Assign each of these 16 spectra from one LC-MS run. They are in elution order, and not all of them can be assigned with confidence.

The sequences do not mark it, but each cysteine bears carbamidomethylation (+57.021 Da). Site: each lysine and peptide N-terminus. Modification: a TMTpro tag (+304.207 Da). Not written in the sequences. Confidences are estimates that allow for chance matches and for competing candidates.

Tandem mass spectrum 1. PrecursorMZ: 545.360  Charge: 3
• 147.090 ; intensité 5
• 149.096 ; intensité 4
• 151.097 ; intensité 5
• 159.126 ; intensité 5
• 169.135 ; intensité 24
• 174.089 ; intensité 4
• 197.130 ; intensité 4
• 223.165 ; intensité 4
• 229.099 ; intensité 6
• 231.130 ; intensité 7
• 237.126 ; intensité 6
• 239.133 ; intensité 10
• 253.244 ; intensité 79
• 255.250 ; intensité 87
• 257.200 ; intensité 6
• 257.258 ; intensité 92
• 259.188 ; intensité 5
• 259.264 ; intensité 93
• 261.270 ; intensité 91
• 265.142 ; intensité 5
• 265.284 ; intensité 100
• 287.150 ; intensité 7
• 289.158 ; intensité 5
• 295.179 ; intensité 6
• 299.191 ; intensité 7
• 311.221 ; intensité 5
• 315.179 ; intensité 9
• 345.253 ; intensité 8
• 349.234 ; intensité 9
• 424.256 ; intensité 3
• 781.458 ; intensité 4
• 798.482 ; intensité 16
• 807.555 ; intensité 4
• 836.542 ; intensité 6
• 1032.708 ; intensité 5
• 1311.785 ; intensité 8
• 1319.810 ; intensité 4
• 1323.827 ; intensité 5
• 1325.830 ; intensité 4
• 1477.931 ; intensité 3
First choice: VKPVLNSIR [0.70]; else KVPVTRIGR [0.15]
The fragments do not clearly separate these candidates.
Annotation, assuming the first: 798.482 (y7), 1032.708 (b4), 781.458 (y7-17)

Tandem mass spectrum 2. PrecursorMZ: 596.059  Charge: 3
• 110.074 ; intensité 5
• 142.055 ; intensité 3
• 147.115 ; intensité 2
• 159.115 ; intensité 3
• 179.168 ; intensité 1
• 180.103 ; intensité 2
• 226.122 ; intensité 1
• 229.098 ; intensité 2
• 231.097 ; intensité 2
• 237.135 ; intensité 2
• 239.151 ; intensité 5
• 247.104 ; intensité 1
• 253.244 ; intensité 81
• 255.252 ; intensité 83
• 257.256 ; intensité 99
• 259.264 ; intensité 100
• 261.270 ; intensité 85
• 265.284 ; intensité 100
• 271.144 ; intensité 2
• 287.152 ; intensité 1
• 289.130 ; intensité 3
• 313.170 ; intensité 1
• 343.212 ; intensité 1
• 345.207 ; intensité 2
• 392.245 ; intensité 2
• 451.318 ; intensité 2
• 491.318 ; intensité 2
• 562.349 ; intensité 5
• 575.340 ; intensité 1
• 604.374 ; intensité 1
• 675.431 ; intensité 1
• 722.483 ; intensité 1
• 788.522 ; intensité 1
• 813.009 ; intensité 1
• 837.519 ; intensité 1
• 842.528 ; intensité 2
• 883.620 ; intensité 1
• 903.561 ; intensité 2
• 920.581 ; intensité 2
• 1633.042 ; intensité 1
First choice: SVALLDKK [0.90]
Annotation: 451.318 (y1), 883.620 (y2), 392.245 (b1), 491.318 (b2), 562.349 (b3), 675.431 (b4), 788.522 (b5), 903.561 (b6)

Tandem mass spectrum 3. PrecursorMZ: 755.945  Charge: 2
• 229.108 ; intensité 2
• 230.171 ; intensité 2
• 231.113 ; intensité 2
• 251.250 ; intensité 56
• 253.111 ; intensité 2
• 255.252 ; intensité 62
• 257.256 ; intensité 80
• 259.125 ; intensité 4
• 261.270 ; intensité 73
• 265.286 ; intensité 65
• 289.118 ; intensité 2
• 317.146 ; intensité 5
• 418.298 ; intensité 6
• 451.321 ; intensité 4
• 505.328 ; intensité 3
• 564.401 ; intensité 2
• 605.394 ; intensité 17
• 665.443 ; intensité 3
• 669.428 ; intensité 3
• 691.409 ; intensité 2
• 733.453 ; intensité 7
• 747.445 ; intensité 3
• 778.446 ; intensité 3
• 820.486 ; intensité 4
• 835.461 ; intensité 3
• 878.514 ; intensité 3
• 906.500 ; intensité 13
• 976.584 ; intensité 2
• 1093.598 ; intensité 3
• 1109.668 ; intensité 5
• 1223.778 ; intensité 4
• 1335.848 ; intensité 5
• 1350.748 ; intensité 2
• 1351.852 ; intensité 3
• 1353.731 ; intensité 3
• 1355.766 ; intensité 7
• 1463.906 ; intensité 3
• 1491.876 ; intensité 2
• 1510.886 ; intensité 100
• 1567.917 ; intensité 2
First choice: LSWSGAPGK [0.90]
Annotation: 451.321 (y1), 605.394 (y3), 733.453 (y5), 820.486 (y6), 1093.598 (y8), 418.298 (b1), 505.328 (b2), 691.409 (b3), 778.446 (b4), 835.461 (b5), 906.500 (b6), 1510.886 (prec)

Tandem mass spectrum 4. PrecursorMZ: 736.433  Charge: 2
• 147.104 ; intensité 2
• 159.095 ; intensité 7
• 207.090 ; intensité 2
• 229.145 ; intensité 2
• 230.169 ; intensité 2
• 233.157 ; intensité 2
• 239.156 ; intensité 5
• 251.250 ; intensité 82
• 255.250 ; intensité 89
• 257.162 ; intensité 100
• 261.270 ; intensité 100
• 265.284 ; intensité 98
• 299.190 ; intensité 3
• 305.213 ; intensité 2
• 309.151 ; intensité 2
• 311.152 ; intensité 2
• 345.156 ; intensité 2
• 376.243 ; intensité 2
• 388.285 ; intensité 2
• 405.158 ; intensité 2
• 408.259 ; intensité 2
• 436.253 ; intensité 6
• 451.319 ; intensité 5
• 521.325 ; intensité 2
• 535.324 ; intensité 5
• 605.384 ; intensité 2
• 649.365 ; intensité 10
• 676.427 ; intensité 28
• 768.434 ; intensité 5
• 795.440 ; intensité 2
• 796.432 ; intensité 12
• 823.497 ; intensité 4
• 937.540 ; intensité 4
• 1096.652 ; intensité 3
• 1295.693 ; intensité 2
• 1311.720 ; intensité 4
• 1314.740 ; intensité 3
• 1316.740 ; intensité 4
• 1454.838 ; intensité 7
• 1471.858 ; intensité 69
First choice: MVNFPQK [0.90]
Annotation: 451.319 (y1), 676.427 (y3), 823.497 (y4), 937.540 (y5), 436.253 (b1), 535.324 (b2), 649.365 (b3), 796.432 (b4), 408.259 (a1), 768.434 (a4), 1471.858 (prec), 305.213 (cleaved tag)

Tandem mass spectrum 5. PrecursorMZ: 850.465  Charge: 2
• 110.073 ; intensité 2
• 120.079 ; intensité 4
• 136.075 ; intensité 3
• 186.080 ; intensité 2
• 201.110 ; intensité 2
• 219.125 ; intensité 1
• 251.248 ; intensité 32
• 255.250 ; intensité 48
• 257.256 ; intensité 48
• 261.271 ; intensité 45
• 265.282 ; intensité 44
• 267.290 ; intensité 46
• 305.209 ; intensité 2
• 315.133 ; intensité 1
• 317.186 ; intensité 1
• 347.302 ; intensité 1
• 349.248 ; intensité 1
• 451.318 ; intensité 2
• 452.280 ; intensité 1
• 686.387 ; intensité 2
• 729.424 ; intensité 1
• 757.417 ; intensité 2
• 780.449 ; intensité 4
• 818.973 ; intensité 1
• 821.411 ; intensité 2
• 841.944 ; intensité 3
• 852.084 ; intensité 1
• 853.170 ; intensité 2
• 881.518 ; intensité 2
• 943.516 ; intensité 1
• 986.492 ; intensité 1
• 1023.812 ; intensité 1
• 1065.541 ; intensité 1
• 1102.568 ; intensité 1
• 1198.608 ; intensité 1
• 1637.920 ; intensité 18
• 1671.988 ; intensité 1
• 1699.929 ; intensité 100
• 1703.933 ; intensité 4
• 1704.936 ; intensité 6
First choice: FFSAYGSGQK [0.90]
Annotation: 451.318 (y1), 780.449 (y5), 943.516 (y6), 452.280 (b1), 686.387 (b3), 757.417 (b4), 729.424 (a4), 841.944 (prec-17^2), 1699.929 (prec), 120.079 (F immonium), 136.075 (Y immonium)

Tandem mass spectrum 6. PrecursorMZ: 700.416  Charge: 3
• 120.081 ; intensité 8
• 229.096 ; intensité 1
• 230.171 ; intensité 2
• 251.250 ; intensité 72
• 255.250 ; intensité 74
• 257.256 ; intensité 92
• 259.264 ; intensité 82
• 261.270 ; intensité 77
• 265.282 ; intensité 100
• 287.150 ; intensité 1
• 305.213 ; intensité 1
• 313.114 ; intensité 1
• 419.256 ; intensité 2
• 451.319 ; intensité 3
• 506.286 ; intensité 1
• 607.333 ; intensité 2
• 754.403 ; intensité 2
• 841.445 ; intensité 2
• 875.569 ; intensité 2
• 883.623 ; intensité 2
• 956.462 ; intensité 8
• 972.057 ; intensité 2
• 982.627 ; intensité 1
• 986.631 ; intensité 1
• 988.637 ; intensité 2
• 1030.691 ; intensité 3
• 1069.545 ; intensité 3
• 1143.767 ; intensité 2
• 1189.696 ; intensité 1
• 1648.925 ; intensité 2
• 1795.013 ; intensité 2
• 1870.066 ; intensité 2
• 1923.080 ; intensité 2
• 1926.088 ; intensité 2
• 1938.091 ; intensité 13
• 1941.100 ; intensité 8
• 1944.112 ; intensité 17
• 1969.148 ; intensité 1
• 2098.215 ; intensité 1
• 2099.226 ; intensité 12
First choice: NSTFSDIFKK [0.90]
Annotation: 451.319 (y1), 883.623 (y2), 1030.691 (y3), 1143.767 (y4), 419.256 (b1), 506.286 (b2), 607.333 (b3), 754.403 (b4), 841.445 (b5), 956.462 (b6), 1069.545 (b7), 1648.925 (b9), 2099.226 (prec), 120.081 (F immonium), 305.213 (cleaved tag)

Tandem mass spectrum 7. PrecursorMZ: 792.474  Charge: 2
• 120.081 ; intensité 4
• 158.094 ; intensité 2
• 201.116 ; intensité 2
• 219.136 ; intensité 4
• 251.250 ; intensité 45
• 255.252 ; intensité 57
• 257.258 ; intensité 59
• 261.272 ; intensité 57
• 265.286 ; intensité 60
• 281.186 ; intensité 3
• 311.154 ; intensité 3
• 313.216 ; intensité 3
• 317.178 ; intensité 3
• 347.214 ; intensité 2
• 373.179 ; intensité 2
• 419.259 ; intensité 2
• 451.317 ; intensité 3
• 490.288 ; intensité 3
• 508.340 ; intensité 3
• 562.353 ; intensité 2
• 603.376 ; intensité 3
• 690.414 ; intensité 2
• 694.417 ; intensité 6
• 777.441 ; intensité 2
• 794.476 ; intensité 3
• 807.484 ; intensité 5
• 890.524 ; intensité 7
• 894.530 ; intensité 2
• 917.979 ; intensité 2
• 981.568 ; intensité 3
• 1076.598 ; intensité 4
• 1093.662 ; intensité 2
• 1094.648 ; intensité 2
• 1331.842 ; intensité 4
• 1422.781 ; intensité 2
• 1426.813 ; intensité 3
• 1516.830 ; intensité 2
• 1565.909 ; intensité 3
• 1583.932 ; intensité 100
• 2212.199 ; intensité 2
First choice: NALSSLWGK [0.90]
Annotation: 451.317 (y1), 508.340 (y2), 694.417 (y3), 894.530 (y5), 981.568 (y6), 1094.648 (y7), 419.259 (b1), 490.288 (b2), 603.376 (b3), 690.414 (b4), 777.441 (b5), 890.524 (b6), 1076.598 (b7), 1583.932 (prec)

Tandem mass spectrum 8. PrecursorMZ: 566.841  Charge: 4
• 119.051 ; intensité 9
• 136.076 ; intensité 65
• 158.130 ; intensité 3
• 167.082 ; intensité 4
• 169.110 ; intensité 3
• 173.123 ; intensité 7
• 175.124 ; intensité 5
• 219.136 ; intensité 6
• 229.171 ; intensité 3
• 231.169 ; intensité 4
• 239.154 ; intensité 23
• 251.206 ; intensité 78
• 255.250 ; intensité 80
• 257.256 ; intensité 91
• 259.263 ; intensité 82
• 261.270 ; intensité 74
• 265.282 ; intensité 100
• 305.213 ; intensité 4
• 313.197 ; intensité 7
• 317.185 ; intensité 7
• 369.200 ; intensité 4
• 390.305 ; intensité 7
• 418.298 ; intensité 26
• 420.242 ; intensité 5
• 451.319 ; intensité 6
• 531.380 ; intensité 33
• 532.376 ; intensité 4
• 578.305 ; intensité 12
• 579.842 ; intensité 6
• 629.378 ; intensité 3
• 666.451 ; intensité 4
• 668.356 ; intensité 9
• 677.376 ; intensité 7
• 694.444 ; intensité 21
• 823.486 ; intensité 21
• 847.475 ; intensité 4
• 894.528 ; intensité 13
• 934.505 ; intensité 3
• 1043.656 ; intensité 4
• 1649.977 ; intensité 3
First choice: LLYEALVDCKK [0.99]
Annotation: 451.319 (y1), 1043.656 (y3), 579.842 (y4^2), 629.378 (y5^2), 418.298 (b1), 531.380 (b2), 694.444 (b3), 823.486 (b4), 894.528 (b5), 390.305 (a1), 666.451 (a3), 136.076 (Y immonium), 305.213 (cleaved tag)
Further peaks fit a co-eluting peptide: DFTPSGIVGAFQR (3+, m/z 566.98): 578.305 (y5), 668.356 (b3), 677.376 (y6), 847.475 (y8), 934.505 (y9)

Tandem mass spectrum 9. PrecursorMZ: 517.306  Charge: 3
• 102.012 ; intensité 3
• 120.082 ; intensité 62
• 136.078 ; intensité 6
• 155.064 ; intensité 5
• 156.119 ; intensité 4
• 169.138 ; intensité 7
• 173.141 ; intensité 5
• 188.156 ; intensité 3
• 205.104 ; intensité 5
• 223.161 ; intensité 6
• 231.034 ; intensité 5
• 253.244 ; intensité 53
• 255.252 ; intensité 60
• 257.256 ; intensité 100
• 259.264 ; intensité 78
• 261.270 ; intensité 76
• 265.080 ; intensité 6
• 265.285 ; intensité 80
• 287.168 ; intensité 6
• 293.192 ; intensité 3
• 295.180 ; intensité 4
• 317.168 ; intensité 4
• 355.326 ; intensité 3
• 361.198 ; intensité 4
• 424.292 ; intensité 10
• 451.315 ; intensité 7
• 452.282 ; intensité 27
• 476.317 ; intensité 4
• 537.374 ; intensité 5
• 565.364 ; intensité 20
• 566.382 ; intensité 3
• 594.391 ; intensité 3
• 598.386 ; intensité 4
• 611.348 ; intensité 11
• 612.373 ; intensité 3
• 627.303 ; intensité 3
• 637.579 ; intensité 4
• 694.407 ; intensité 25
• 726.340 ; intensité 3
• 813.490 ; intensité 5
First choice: FIINCFK [0.90]
Annotation: 451.315 (y1), 598.386 (y2), 452.282 (b1), 565.364 (b2), 424.292 (a1), 537.374 (a2), 120.082 (F immonium)

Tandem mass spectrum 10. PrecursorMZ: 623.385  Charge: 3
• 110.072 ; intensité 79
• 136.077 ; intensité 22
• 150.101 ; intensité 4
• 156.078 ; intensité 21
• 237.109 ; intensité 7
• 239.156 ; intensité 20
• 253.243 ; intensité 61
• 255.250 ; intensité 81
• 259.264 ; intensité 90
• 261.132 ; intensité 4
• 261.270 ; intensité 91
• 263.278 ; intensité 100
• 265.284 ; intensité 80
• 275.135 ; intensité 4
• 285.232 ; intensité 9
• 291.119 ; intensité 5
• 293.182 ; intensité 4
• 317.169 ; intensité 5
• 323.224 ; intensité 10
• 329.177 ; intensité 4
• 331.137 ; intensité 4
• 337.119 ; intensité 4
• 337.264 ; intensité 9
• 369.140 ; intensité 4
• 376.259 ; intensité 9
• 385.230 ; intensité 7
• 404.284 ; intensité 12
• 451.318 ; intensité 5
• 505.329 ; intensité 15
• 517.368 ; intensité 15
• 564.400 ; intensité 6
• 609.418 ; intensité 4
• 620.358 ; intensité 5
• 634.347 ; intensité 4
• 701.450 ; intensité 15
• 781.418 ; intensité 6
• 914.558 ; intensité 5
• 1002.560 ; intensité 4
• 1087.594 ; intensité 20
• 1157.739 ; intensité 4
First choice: SLPVVNYNLLK [0.90]
Annotation: 451.318 (y1), 564.400 (y2), 505.329 (b2), 701.450 (b4), 914.558 (b6), 136.077 (Y immonium)

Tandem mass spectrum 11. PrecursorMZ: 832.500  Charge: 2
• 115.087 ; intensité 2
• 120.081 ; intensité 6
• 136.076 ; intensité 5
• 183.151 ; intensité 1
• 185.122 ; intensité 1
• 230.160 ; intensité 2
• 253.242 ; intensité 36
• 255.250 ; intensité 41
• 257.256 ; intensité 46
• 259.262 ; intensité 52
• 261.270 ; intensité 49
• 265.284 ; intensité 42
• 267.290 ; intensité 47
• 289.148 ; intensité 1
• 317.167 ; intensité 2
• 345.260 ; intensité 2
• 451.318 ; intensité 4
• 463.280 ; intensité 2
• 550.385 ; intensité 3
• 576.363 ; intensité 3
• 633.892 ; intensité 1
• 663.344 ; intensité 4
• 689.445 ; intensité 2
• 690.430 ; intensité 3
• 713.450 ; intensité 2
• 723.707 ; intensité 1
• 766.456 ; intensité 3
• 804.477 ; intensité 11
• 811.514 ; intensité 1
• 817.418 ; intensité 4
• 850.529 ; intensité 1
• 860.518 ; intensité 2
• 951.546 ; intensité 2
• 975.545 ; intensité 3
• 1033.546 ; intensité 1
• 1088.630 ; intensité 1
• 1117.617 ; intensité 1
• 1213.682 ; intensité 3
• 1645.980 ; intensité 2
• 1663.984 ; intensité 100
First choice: SALLDFYVK [0.90]
Annotation: 451.318 (y1), 550.385 (y2), 713.450 (y3), 860.518 (y4), 975.545 (y5), 1088.630 (y6), 463.280 (b2), 576.363 (b3), 689.445 (b4), 804.477 (b5), 951.546 (b6), 1213.682 (b8), 1663.984 (prec), 120.081 (F immonium), 136.076 (Y immonium)

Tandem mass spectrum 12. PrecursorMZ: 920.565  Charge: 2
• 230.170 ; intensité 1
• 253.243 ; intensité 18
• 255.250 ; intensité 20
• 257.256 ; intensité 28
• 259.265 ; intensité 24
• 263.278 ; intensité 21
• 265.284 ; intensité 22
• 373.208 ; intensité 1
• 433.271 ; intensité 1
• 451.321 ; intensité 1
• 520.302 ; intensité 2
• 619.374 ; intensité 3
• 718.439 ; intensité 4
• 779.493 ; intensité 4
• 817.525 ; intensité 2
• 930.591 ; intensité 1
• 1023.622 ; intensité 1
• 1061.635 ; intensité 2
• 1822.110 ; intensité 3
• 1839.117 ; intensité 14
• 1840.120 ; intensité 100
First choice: QSVVVLMGSLAK [0.90]
Annotation: 451.321 (y1), 779.493 (y5), 1023.622 (y7), 433.271 (b1), 520.302 (b2), 619.374 (b3), 718.439 (b4), 817.525 (b5), 930.591 (b6), 1061.635 (b7), 1840.120 (prec)

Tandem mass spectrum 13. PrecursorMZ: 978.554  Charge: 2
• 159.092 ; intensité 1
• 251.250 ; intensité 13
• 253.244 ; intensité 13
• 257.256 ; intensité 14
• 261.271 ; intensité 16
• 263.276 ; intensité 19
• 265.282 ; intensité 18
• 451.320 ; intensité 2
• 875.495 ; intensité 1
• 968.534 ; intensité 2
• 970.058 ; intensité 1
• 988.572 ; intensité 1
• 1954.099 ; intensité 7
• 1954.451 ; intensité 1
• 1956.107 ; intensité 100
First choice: SSPWLITTWEK [0.90]
Annotation: 451.320 (y1), 968.534 (y5), 875.495 (b5), 988.572 (b6), 970.058 (prec-17^2), 1956.107 (prec), 159.092 (W immonium)

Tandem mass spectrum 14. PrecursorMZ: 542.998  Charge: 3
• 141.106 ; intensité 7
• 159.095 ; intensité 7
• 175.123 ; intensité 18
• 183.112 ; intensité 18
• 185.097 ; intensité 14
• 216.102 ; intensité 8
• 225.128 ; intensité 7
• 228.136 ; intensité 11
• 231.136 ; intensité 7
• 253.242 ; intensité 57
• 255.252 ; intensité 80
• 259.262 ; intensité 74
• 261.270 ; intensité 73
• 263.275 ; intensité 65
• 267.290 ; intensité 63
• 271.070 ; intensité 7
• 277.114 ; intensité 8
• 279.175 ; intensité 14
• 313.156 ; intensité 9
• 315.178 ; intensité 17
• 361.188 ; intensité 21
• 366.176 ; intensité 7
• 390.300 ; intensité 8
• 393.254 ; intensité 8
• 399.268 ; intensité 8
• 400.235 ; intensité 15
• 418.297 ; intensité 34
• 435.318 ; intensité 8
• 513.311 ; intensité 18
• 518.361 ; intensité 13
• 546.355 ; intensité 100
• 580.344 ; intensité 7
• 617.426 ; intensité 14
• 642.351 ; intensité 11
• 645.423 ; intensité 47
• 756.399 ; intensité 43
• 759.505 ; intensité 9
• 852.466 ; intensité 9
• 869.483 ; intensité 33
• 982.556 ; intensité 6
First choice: LQVILNEIQPR [0.99]
Annotation: 400.235 (y3), 513.311 (y4), 642.351 (y5), 756.399 (y6), 869.483 (y7), 982.556 (y8), 418.297 (b1), 546.355 (b2), 645.423 (b3), 852.466 (y7-17), 390.300 (a1), 518.361 (a2), 617.426 (a3)

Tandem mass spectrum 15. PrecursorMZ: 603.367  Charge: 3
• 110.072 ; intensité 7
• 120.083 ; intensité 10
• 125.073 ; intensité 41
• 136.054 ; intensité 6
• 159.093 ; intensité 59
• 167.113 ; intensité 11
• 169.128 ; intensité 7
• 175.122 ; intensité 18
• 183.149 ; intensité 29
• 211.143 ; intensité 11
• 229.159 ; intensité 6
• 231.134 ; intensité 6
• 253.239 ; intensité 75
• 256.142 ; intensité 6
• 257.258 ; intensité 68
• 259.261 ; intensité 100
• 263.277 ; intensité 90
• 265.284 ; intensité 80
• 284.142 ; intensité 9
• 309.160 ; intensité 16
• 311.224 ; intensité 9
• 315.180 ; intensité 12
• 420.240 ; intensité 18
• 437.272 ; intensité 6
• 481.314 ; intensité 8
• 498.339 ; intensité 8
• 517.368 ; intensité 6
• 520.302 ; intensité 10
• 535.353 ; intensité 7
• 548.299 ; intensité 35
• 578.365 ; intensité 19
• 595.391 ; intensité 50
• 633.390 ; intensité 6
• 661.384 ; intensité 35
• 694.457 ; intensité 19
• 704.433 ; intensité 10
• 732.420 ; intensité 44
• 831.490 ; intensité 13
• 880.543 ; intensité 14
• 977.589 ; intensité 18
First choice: DQLAVPWVPPLLR [0.90]
Annotation: 498.339 (y4), 595.391 (y5), 694.457 (y6), 880.543 (y7), 977.589 (y8), 420.240 (b1), 548.299 (b2), 661.384 (b3), 732.420 (b4), 831.490 (b5), 481.314 (y4-17), 578.365 (y5-17), 520.302 (a2), 633.390 (a3), 159.093 (W immonium)

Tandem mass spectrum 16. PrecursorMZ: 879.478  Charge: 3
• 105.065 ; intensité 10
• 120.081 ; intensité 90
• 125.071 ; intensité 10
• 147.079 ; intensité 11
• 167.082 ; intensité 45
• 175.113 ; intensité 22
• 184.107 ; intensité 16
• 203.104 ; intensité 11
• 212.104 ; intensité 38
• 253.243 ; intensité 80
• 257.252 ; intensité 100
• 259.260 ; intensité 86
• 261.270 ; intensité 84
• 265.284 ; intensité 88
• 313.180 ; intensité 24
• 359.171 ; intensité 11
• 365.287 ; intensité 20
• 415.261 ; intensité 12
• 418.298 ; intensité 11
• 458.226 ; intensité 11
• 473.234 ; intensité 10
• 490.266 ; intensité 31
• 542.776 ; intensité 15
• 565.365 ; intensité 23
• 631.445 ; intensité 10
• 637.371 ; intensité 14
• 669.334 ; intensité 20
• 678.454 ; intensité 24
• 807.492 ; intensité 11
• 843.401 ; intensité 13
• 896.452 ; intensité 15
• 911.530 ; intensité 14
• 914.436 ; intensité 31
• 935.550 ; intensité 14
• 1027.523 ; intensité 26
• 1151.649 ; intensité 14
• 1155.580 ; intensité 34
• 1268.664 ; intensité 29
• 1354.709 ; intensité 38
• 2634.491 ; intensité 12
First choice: LFLEQFSIPSCVLNGELPLR [0.90]
Annotation: 911.530 (y8), 1354.709 (y12), 418.298 (b1), 565.365 (b2), 678.454 (b3), 807.492 (b4), 935.550 (b5), 1151.649 (b7-18), 120.081 (F immonium)

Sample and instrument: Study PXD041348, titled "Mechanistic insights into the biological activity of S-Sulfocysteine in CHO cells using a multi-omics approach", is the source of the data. The sample comes from Cricetulus griseus. Proteolytic enzyme: trypsin. Measurements were performed with timsTOF Pro as the instrument.